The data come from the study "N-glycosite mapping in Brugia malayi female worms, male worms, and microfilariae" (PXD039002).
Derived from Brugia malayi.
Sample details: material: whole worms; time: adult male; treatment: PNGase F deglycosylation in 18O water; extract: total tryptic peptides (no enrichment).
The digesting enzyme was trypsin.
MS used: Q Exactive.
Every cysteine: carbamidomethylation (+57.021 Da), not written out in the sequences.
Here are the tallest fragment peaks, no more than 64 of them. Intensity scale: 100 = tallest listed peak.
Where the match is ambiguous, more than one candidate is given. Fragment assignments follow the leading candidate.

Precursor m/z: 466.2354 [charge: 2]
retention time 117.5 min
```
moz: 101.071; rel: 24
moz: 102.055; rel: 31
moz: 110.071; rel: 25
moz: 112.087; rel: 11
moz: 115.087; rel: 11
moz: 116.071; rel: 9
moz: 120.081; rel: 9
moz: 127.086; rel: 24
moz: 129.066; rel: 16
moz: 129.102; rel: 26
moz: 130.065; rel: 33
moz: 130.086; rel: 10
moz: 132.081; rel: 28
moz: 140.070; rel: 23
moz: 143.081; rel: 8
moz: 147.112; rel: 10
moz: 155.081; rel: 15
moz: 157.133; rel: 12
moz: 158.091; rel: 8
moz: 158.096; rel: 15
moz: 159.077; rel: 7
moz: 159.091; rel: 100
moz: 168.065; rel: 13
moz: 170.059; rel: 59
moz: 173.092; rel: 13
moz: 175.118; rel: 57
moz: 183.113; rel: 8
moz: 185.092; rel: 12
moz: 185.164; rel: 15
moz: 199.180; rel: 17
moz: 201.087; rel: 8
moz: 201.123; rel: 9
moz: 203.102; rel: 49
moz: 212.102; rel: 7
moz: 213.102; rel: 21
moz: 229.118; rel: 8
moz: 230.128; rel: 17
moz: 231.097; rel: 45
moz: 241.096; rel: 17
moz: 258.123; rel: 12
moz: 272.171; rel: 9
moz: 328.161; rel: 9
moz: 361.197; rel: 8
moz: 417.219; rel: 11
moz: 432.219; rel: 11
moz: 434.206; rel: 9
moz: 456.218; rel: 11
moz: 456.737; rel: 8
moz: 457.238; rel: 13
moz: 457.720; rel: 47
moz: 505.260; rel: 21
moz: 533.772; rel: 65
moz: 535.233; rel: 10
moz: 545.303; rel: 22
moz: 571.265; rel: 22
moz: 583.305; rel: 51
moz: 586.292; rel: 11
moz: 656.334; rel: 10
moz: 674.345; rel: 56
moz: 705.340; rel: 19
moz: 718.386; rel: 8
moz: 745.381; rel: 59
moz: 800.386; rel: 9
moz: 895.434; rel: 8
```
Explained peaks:
m/z 159.091: W immonium
m/z 745.381: y6
m/z 175.118: y1
m/z 674.345: y5
m/z 457.720: precursor-NH3++
m/z 102.055: E immonium
m/z 101.071: Q immonium
m/z 545.303: y4
m/z 230.128: a2
m/z 258.123: b2
m/z 432.219: y3
m/z 112.087: R-NH3 immonium
m/z 656.334: y5-H2O
m/z 158.091: y1-NH3
What it could be: {"WAELQER": 0.99}
PTMs: none | Molecular formula: C41H62N12O13 | Calculated monoisotopic mass: 930.4559 Da | Explained intensity: 34% | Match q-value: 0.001 | Residues the ladder does not order: Q5-E6